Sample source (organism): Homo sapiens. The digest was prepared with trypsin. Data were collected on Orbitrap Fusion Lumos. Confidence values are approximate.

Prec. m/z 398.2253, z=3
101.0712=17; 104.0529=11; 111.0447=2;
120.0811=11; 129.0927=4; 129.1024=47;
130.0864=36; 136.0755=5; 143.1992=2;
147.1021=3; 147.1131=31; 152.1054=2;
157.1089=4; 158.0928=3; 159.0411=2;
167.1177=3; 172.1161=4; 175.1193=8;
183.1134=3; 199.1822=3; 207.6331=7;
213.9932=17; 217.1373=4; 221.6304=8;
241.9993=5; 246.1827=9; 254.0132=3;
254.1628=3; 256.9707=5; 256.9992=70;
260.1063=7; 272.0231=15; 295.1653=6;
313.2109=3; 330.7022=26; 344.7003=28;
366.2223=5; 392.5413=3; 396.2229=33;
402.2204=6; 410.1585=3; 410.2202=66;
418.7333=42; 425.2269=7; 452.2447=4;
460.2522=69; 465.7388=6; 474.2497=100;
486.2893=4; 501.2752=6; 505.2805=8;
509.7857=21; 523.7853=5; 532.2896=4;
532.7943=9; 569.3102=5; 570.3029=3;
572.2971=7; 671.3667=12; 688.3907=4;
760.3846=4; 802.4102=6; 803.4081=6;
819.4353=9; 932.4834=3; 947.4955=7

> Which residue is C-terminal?
Lysine, written K.

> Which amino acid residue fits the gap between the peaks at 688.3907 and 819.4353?
The gap is 131.0446, which matches methionine (M), residue mass 131.0405.

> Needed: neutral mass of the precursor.
Taking the proton mass 1.00728 off the m/z and then multiplying by 3 gives 1191.654 Da.

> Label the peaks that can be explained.
147.11,y1
246.18,y2
505.28,y4
313.21,b2
157.11,b2²⁺
221.63,b3²⁺
295.17,b4²⁺
688.39,b5
344.70,b5²⁺
819.44,b6
410.22,b6²⁺
947.50,b7
474.25,b7²⁺
523.79,b8²⁺
129.10,y1-H2O
130.09,y1-NH3
509.79,y8-H2O²⁺
425.23,b3-NH3
572.30,b4-NH3
671.37,b5-NH3
802.41,b6-NH3
465.74,b7-NH3²⁺
260.11,int. MQ
532.29,int. REFV
101.07,imm Q
104.05,imm M
120.08,imm F

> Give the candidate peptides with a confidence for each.
RREFVMQVK
Confidence: 99%